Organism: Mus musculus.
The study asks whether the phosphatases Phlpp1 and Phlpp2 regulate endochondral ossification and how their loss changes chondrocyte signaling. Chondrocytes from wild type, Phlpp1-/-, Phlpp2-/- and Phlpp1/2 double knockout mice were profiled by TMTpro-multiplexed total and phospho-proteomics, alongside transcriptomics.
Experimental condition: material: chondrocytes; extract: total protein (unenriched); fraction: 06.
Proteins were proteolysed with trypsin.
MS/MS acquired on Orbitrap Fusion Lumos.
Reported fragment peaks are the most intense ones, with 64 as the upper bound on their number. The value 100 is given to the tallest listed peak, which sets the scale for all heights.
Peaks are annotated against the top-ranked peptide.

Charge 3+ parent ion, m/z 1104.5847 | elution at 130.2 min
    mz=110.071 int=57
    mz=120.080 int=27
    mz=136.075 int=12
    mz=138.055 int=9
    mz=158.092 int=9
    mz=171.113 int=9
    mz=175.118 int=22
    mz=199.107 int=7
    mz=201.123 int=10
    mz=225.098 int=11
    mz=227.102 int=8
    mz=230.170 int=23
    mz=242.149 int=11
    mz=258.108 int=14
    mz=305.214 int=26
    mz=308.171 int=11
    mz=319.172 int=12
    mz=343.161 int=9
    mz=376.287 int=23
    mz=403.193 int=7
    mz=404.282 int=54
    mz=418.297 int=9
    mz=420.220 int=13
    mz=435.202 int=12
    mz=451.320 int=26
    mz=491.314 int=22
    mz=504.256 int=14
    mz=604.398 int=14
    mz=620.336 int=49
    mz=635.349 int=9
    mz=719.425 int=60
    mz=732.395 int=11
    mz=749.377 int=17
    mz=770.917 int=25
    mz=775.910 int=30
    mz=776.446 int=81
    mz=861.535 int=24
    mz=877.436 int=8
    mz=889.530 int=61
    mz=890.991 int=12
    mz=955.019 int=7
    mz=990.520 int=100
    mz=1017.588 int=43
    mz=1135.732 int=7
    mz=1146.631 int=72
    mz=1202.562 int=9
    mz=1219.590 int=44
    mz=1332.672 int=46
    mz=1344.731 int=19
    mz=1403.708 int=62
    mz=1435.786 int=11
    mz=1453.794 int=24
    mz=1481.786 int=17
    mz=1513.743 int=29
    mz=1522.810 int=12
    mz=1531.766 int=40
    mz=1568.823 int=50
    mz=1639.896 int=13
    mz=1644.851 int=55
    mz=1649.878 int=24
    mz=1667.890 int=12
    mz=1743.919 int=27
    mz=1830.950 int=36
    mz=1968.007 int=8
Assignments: 175.118 y1+, 319.172 y3+, 420.220 y4+, 620.336 y6+, 749.377 y7+, 877.436 y8+, 990.520 y9+, 1219.590 y11+, 1332.672 y12+, 1403.708 y13+, 1531.766 y14+, 1644.851 y15+, 1743.919 y16+, 1830.950 y17+, 1968.007 y18+, 404.282 b1+, 491.314 b2+, 604.398 b3+, 719.425 b4+, 776.446 b5+, 889.530 b6+, 1017.588 b7+, 1146.631 b8+, 1344.731 b10+, 1481.786 b11+, 1568.823 b12+, 1667.890 b13+, 890.991 b14++, 955.019 b15++, 158.092 y1-NH3+, 403.193 y4-NH3+, 1202.562 y11-NH3+, 732.395 b11-H2O++, 775.910 b12-H2O++, 1649.878 b13-H2O+, 376.287 a1+, 861.535 a6+, 1453.794 a11+, 1639.896 a13+, 171.113 internal-GL, 199.107 internal-PT, 201.123 internal-SL, 225.098 internal-HS, 227.102 internal-EP, 242.149 internal-LQ, 258.108 internal-QE, 343.161 internal-LND, 635.349 internal-PTHSVL, 110.071 imm(H), 305.214 cleaved tag
Peptide: (+304.21)-VSLDGLQEPTHSVLQALNDLQESLTGSR - 99%
Formula: C135[13C]7H236N38[15N]2O50
Calculated monoisotopic mass: 3310.7330 Da
Precursor error: -0.2 ppm
Backbone bonds with an ion: 23 of 27
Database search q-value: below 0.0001
From protein: Armadillo repeat-containing protein 6 (Armc6, Q8BNU0)
Location: 54-81
Protein's organism: Mus musculus
Neutral mass: 3310.732 Da